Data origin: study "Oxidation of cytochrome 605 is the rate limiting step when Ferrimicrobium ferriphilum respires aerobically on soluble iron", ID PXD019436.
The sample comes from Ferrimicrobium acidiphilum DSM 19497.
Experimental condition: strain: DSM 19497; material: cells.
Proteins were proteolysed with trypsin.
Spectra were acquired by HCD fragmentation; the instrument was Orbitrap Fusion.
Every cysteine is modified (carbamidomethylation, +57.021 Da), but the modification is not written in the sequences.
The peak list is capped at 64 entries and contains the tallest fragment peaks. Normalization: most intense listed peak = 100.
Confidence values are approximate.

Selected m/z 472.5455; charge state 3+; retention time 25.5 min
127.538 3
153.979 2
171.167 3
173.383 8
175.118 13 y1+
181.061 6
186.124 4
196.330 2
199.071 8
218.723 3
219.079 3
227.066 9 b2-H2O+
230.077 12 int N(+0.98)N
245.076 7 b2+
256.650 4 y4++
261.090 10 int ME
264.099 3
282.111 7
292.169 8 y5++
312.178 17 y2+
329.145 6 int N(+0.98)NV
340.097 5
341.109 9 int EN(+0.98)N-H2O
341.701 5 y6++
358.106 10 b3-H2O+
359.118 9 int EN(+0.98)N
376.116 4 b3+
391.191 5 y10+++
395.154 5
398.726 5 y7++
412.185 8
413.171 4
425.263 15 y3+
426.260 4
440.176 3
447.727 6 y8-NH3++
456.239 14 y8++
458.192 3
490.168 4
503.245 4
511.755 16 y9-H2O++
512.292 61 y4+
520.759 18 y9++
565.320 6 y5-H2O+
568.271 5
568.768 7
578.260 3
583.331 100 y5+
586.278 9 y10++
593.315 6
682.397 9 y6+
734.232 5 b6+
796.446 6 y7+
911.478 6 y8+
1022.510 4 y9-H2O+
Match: EDMEN(+0.98)NVASLHR
Estimated confidence: 98%
Close rivals: -
Modified residues: deamidation on N5; Molecular formula: C56H90N18O23S; Error: -0.0 ppm; Source protein: ATP-dependent Clp protease adapter protein ClpS (clpS, A0A0D8FTN3); Taxon: Ferrimicrobium acidiphilum; Measured neutral mass: 1414.615 Da; Order not fixed by the main ion series: E1-D2